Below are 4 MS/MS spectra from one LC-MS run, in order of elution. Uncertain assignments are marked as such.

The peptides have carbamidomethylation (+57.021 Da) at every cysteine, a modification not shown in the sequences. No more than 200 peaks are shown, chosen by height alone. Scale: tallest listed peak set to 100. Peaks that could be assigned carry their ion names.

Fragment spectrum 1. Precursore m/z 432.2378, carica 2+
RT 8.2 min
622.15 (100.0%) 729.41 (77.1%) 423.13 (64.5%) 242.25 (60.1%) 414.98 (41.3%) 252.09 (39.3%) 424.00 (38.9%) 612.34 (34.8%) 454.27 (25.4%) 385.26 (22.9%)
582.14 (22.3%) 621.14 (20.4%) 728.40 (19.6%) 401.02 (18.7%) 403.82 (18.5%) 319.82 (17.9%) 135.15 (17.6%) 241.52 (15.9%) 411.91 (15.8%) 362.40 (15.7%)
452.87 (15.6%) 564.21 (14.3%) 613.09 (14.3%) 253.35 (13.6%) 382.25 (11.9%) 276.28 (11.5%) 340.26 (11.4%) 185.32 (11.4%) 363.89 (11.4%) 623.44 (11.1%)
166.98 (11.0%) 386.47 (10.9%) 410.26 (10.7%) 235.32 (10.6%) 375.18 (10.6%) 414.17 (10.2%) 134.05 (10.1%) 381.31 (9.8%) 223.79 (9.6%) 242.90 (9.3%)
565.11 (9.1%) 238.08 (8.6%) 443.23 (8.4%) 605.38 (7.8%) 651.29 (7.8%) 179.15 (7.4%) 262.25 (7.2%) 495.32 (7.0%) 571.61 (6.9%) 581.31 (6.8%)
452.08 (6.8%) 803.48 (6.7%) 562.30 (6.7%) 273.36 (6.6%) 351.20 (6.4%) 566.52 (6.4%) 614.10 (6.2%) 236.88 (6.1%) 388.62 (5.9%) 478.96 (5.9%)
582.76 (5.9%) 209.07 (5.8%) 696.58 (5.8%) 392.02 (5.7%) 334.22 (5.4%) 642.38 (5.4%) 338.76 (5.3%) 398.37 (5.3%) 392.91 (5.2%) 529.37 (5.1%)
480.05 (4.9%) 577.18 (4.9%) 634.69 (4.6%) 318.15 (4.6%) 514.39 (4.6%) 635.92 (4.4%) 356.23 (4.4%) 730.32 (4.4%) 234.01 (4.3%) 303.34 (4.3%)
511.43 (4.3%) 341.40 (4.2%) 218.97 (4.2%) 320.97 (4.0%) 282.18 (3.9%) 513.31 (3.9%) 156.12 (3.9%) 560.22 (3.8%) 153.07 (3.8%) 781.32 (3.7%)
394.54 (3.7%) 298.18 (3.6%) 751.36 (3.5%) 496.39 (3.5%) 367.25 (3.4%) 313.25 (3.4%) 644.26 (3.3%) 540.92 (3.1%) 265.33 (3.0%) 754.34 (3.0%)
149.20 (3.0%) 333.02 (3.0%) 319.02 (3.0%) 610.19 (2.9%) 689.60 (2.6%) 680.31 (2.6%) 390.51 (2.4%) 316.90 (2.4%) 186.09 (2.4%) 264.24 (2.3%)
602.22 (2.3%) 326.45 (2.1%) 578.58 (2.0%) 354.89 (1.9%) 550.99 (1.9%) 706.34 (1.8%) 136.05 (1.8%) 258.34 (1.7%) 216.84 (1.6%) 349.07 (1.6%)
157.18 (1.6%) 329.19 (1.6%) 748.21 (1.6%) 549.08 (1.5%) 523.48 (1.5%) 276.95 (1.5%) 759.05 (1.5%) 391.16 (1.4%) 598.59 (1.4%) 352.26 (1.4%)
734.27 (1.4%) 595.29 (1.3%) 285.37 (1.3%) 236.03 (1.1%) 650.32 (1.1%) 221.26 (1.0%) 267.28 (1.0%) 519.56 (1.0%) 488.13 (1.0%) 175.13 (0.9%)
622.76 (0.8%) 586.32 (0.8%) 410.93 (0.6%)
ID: unidentified

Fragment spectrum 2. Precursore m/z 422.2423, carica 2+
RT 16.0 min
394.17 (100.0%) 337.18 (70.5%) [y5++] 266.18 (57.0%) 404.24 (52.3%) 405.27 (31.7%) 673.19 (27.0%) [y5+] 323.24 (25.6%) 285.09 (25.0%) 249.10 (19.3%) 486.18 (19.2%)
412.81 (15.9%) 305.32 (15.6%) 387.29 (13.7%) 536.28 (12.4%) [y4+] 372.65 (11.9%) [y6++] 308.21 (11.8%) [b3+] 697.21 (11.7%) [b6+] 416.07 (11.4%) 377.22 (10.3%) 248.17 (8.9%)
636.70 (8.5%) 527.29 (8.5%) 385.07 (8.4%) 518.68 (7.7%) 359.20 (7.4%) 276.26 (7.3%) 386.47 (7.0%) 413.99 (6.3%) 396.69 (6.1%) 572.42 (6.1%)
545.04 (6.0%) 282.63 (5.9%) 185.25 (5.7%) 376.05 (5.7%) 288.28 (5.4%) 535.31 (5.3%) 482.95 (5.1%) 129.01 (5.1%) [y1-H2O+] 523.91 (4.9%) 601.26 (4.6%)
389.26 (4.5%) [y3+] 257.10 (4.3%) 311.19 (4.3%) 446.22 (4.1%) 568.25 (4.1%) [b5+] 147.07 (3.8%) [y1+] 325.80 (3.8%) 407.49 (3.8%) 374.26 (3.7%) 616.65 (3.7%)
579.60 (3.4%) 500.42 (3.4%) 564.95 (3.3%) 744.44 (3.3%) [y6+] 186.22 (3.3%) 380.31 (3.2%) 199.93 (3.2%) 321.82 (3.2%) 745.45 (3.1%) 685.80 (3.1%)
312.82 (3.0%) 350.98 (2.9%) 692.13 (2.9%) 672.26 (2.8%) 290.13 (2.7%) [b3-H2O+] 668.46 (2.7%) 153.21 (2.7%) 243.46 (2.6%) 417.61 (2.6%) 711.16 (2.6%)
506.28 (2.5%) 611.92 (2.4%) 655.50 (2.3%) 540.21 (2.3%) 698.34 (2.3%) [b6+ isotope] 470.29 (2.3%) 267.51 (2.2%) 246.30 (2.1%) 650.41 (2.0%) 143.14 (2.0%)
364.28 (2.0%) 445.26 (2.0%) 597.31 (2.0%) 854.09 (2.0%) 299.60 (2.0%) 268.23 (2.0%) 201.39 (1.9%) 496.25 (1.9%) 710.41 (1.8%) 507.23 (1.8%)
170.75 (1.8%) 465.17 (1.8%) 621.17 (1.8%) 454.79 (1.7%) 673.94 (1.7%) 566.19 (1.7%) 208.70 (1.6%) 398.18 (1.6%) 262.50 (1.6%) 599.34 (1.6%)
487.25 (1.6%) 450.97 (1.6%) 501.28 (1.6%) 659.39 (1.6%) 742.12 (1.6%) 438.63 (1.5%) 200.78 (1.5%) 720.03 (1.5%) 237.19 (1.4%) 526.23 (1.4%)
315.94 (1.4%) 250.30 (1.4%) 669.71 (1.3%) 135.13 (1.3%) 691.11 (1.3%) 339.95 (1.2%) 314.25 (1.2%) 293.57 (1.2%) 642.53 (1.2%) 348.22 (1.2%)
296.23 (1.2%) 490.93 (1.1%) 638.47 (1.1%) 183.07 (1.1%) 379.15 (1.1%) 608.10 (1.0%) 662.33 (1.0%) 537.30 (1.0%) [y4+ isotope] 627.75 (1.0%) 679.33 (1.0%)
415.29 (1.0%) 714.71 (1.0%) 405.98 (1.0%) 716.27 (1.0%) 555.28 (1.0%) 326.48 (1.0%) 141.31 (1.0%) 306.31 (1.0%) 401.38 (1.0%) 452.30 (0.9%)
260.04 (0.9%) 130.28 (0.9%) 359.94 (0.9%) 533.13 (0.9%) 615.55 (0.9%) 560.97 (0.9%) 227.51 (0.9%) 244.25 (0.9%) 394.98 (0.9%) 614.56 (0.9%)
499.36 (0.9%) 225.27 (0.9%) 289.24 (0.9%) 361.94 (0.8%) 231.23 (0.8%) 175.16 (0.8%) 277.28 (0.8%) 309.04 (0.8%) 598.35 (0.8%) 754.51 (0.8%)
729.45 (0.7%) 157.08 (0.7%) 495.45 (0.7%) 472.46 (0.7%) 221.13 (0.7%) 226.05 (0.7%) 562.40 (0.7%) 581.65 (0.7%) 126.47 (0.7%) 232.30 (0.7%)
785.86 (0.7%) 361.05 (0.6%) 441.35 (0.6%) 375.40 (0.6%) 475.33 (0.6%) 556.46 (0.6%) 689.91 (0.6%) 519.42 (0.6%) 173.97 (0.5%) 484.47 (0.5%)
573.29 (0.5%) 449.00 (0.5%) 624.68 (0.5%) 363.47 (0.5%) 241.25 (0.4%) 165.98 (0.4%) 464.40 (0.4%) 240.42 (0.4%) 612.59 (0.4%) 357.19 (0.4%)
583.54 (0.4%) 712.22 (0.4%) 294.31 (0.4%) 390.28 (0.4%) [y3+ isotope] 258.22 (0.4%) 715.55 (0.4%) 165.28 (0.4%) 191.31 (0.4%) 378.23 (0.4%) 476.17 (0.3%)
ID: VAHFLEK (confidence 75%); alternatively other (confidence 25%)

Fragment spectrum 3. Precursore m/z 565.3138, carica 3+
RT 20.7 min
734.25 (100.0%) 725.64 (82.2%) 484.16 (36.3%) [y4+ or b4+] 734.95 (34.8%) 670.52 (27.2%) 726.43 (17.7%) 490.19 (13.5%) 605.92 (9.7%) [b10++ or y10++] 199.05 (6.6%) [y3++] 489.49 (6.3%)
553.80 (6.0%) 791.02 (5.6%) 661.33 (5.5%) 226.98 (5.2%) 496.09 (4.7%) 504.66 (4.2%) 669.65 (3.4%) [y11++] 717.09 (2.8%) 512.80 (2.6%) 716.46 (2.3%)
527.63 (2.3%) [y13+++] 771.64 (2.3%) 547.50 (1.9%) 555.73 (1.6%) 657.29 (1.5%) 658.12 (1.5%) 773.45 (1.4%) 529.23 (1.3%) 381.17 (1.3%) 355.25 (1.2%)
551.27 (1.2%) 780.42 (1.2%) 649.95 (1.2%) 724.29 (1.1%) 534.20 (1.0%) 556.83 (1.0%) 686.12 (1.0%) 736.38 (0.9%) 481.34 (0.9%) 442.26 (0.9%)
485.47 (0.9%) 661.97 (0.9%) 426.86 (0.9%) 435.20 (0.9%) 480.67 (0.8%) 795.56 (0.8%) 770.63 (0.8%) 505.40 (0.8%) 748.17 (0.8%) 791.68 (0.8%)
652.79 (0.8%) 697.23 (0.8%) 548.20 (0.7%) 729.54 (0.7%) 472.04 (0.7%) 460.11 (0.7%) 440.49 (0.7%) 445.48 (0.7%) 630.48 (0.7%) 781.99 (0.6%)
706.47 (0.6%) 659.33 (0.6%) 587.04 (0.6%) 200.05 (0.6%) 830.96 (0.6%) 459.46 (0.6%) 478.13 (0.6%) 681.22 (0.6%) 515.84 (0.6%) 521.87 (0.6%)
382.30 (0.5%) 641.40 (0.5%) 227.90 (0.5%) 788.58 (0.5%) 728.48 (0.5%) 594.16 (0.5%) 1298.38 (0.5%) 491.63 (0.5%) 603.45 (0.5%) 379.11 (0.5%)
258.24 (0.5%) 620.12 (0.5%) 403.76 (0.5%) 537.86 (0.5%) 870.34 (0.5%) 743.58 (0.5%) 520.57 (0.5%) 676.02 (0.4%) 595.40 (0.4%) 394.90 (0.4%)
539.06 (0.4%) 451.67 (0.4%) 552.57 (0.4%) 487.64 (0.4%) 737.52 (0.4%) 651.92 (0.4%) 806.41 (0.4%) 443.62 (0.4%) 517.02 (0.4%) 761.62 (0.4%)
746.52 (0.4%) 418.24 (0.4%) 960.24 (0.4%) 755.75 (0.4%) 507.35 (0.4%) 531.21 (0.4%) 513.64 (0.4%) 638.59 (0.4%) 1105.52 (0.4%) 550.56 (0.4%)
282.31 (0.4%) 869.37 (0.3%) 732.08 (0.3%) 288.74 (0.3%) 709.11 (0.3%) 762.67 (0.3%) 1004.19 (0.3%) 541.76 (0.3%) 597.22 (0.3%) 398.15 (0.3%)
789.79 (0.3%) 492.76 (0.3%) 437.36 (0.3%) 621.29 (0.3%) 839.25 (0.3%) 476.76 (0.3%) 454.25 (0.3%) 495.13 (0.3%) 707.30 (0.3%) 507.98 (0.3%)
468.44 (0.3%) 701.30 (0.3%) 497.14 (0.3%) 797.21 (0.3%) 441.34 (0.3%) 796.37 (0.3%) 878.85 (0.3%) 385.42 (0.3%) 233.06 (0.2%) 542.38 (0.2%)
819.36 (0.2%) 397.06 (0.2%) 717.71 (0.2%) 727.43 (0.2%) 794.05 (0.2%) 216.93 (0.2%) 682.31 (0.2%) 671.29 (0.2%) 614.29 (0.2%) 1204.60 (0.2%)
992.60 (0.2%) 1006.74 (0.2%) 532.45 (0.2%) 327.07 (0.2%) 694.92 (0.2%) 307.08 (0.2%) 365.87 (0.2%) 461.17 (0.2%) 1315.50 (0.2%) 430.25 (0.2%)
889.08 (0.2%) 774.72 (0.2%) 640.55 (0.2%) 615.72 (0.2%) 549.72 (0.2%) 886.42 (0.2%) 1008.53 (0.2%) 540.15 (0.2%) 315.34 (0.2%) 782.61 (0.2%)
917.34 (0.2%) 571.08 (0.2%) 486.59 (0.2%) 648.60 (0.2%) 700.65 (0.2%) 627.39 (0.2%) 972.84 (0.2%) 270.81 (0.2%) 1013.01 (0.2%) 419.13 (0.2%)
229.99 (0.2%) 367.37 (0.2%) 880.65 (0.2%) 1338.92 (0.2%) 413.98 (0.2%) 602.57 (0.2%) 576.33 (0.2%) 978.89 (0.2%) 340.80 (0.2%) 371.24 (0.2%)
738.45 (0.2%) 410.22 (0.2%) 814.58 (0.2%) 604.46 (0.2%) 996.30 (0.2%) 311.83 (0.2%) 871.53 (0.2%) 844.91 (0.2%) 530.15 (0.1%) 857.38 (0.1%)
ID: NQLQQKEVEISHLK (confidence 35%); alternatively other (confidence 65%)

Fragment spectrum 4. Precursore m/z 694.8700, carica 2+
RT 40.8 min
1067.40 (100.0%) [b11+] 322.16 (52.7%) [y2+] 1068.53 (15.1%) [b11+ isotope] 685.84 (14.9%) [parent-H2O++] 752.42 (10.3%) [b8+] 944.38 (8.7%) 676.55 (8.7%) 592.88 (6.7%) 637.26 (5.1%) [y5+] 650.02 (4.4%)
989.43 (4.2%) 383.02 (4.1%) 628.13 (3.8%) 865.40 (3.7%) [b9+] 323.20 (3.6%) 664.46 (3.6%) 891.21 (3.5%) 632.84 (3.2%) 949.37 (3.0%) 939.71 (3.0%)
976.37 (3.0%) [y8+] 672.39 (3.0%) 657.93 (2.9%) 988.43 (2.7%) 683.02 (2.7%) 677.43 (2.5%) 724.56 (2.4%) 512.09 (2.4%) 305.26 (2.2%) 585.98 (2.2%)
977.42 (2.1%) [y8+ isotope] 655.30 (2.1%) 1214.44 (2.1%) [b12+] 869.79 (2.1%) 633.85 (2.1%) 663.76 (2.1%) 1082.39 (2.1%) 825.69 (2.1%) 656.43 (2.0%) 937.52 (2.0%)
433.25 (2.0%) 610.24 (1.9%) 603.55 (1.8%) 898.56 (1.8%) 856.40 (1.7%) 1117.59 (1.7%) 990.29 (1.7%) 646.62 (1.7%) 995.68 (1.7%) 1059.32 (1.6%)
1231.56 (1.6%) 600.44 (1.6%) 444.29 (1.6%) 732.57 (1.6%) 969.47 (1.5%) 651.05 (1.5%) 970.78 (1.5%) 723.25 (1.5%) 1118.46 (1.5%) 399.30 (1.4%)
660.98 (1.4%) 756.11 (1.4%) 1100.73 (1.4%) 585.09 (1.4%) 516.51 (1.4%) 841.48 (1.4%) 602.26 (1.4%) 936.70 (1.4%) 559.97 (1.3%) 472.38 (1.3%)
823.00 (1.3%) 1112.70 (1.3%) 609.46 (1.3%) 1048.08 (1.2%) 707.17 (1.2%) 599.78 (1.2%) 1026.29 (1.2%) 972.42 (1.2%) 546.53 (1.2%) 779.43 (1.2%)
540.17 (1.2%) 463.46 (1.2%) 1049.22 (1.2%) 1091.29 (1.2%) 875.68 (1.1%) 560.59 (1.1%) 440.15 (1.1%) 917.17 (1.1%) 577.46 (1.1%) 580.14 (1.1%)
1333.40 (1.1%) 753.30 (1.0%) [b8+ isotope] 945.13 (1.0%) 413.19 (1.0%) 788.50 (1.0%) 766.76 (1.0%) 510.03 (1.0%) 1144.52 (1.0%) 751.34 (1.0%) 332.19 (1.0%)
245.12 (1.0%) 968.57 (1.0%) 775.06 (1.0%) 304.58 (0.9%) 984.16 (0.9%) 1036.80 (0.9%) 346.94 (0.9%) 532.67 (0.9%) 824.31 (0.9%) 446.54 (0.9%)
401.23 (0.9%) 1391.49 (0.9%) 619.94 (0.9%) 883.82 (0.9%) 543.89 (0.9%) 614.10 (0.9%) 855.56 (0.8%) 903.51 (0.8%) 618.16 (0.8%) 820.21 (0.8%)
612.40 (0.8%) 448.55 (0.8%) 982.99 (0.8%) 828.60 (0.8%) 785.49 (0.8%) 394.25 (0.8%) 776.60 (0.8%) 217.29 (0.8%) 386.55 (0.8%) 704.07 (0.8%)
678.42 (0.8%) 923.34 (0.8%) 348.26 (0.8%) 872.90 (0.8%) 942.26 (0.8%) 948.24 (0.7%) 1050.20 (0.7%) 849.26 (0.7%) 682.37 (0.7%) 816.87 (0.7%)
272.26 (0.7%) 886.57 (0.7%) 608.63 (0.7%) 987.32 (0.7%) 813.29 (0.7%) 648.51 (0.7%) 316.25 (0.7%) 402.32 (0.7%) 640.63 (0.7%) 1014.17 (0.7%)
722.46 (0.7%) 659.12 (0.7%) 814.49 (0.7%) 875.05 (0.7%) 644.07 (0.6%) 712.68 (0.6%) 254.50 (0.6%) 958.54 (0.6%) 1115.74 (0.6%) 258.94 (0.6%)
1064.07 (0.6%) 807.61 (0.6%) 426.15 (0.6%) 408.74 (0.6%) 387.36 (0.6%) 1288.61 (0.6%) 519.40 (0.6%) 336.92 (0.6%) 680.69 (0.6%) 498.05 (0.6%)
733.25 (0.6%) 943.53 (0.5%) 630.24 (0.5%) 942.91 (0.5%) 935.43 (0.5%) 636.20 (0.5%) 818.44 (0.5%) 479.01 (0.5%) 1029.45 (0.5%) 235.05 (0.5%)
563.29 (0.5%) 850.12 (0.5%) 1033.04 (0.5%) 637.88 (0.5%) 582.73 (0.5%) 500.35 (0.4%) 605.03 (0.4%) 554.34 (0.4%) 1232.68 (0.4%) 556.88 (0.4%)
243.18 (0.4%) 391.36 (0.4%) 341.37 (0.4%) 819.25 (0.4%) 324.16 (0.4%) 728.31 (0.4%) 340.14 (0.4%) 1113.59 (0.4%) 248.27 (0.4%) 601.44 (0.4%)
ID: GAAGRPLELSDFR (confidence 45%); alternatively other (confidence 55%)

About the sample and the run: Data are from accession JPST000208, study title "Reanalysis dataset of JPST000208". Sampled organism(s): Homo sapiens. Sample conditions: material: cultured cells; health: colorectal cancer; mixed cell lines: SW480 (non-metastatic) and SW620 (metastatic). Protein digestion was performed with trypsin. Mass spectrometer used: LTQ Orbitrap Velos. Fragment m/z values are accurate only to about 0.5.